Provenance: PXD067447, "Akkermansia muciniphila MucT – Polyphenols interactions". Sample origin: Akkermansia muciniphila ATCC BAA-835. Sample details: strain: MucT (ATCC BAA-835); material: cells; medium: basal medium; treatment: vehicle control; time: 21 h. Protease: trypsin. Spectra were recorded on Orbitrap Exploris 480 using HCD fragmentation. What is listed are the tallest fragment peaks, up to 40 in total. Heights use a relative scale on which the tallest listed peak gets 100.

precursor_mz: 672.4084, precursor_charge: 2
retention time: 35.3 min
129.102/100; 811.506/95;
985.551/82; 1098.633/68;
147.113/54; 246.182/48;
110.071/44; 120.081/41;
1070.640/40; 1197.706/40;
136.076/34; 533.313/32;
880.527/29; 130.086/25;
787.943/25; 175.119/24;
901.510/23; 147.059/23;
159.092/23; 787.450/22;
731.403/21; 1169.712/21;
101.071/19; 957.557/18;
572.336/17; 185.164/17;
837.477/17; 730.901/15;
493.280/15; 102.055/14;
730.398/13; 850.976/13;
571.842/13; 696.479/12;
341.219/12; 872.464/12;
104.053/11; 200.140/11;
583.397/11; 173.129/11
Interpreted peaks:
129.10 → y1-H2O
811.51 → b7
985.55 → b8
1098.63 → b9
147.11 → y1
246.18 → y2
1070.64 → a9
1197.71 → b10
533.31 → y4
130.09 → y1-NH3
1169.71 → a10
957.56 → a8
493.28 → b8++
696.48 → b6
583.40 → b5
173.13 → a2
Top candidate: SIRLILDC[+71.0371]IVK
How sure: 90%
Mods: propionamide on C8
Explained intensity: 58%
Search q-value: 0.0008
Source protein: Small ribosomal subunit protein uS2 (rpsB, B2UPX6)
Location: 209-219
Organism: Akkermansia muciniphila